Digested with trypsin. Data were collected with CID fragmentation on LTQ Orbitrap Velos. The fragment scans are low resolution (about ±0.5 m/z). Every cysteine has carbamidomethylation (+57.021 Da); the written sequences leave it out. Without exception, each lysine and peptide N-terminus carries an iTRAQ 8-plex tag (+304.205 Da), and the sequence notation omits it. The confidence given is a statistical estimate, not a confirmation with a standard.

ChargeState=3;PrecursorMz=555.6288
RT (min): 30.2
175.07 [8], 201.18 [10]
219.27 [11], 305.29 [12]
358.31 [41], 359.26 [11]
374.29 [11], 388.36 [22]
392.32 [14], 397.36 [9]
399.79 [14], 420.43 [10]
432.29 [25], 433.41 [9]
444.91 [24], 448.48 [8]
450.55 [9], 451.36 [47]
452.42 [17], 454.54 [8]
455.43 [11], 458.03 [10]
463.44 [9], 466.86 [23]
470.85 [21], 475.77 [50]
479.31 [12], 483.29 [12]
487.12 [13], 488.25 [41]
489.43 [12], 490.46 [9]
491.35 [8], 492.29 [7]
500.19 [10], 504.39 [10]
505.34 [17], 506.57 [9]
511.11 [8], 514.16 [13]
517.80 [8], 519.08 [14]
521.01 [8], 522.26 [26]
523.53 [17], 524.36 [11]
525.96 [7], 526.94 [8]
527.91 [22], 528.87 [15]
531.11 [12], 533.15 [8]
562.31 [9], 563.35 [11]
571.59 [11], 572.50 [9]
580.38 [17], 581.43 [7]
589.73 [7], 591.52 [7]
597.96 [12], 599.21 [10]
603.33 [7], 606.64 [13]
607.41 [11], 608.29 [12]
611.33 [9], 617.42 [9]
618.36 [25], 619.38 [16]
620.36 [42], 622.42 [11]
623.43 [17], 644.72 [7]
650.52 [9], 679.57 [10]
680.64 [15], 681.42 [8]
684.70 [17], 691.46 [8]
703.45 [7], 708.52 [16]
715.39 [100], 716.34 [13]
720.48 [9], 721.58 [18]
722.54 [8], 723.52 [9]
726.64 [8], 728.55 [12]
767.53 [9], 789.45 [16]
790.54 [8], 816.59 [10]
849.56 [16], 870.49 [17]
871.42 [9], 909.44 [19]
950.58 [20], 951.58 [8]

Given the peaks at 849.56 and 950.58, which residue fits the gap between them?
That is a gap of 101.02, so it matches threonine (T) (residue mass 101.05).

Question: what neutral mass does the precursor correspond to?
Multiplying (m/z − 1.00728) by 3 gives a neutral mass of 1663.865 Da.

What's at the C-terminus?
Arginine, i.e. R.

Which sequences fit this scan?
SIDTQTPSVQER
ID confidence: 99%

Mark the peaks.
y1 = 175.07; y6++ = 358.31; b1 = 392.32; y3 = 432.29; y3 isotope = 433.41; b6++ = 475.77; b2 = 505.34; y9++ = 523.53; b3-NH3 = 603.33; b9++ = 617.42; y5 = 618.36; b3 = 620.36; b4-H2O = 703.45; y6 = 715.39; y6 isotope = 716.34; b5 = 849.56; b6 = 950.58; b6 isotope = 951.58